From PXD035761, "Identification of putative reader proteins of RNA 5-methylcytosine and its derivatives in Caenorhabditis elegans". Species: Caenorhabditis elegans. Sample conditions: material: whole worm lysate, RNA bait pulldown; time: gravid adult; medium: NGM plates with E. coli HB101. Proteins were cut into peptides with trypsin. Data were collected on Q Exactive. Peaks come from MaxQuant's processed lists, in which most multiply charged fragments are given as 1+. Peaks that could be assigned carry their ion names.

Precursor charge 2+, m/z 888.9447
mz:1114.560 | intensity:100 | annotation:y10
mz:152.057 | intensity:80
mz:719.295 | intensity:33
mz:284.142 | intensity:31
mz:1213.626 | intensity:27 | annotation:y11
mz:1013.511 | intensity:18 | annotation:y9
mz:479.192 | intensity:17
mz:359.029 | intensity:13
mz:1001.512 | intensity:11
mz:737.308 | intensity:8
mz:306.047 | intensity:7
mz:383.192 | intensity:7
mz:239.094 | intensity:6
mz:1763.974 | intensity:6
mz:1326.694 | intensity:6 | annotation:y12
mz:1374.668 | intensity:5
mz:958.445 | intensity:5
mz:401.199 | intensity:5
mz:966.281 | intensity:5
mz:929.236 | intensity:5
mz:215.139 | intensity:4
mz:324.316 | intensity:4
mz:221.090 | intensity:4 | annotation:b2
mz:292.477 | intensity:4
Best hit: YGETLVTGFATIYGQ(deam)R [moderate]
Measured neutral mass: 1775.875 Da